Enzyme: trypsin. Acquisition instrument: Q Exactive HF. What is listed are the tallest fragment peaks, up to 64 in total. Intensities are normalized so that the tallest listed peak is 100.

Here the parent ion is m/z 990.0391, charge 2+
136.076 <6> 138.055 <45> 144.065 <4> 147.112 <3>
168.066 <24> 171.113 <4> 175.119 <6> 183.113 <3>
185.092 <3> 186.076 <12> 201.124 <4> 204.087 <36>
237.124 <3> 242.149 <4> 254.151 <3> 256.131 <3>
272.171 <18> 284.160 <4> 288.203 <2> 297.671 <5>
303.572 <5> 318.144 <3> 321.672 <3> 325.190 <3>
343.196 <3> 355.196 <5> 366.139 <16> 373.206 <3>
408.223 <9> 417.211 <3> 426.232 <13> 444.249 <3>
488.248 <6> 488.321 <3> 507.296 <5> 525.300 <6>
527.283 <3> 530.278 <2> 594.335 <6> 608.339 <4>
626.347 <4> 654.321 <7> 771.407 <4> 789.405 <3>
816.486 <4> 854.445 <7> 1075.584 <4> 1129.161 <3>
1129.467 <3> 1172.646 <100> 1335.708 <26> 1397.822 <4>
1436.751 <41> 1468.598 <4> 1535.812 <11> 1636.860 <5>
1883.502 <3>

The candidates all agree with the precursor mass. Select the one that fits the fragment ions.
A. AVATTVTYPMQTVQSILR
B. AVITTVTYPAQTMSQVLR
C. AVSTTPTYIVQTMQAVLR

A (AVATTVTYPMQTVQSILR). For the b and y ions, the match counts are 14 for A, 3 for B and 3 for C.

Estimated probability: 99%
Annotated peaks: 136.076 immonium Y, 171.113 b2, 175.119 y1, 183.113 int(TV-H2O), 201.124 int(TV), 242.149 b3, 288.203 y2, 325.190 b4-H2O, 343.196 b4, 373.206 int(VATT), 426.232 b5-H2O, 444.249 b5, 488.321 y4, 525.300 b6-H2O, 626.347 b7-H2O, 789.405 b8-H2O, 816.486 y7, 1075.584 y9, 1172.646 y10, 1335.708 y11, 1436.751 y12, 1535.812 y13, 1636.860 y14